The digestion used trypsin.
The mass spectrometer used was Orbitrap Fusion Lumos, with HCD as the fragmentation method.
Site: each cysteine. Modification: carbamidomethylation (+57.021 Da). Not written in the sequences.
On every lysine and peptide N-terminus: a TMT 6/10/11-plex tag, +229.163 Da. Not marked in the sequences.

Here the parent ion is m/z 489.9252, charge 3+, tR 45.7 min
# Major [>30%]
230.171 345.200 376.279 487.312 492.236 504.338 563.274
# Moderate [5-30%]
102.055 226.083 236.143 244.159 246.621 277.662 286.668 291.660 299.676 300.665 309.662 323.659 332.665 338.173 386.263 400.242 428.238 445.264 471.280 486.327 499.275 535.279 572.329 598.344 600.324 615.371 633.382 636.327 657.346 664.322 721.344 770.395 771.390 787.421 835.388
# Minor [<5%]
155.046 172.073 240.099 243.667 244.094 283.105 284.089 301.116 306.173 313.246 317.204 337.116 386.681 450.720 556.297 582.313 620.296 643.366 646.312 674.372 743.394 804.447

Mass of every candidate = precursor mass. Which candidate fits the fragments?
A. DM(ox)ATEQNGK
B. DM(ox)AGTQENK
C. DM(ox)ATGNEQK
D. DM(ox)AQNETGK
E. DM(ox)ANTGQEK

The answer is C, DM(ox)ATGNEQK.

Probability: 0.99
Ions assigned:
  102.055 immonium E
  172.073 int(GN)
  226.083 int(NE-H2O)
  230.171 cleaved tag
  244.094 int(NE)
  244.159 y2-NH3++
  283.105 int(GNE-H2O)
  301.116 int(GNE)
  317.204 a1+
  345.200 b1+
  376.279 y1+
  428.238 b2-CH4SO+
  486.327 y2-H2O+
  487.312 y2-NH3+
  492.236 b2+
  499.275 b3-CH4SO+
  504.338 y2+
  535.279 a3+
  563.274 b3+
  600.324 b4-CH4SO+
  615.371 y3-H2O+
  633.382 y3+
  636.327 a4+
  646.312 b4-H2O+
  657.346 b5-CH4SO+
  664.322 b4+
  721.344 b5+
  771.390 b6-CH4SO+
  787.421 y5-NH3+
  804.447 y5+
  835.388 b6+